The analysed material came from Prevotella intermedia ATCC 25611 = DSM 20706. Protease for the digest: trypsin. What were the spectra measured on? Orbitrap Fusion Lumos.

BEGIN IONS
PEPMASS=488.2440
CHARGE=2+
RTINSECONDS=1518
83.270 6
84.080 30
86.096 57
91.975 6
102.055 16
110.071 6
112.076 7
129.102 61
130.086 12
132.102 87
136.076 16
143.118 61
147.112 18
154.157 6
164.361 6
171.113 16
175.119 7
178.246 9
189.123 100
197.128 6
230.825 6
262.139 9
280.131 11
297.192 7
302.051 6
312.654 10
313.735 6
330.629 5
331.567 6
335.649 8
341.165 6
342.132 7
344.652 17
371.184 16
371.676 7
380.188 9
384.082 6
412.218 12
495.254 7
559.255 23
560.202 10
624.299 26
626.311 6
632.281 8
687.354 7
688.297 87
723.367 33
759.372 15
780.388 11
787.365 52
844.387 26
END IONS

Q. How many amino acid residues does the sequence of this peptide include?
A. A total of 9 residues.

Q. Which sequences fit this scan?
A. {"KPADM(ox)EVGL": "99%"}

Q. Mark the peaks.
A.
- 189.123: y2
- 132.102: y1
- 688.297: b6
- 86.096: imm. L/I
- 787.365: b7
- 723.367: b7-CH4SO
- 84.080: imm. K-NH3
- 624.299: b6-CH4SO
- 844.387: b8
- 559.255: b5
- 344.652: b6++
- 102.055: imm. E
- 171.113: y2-H2O
- 759.372: a7
- 412.218: b4
- 780.388: b8-CH4SO
- 280.131: b5++
- 560.202: int PADM(ox)E
- 335.649: b6-H2O++
- 297.192: b3
- 495.254: b5-CH4SO

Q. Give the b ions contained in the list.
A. b3, b4, b5, b6, b7 and b8.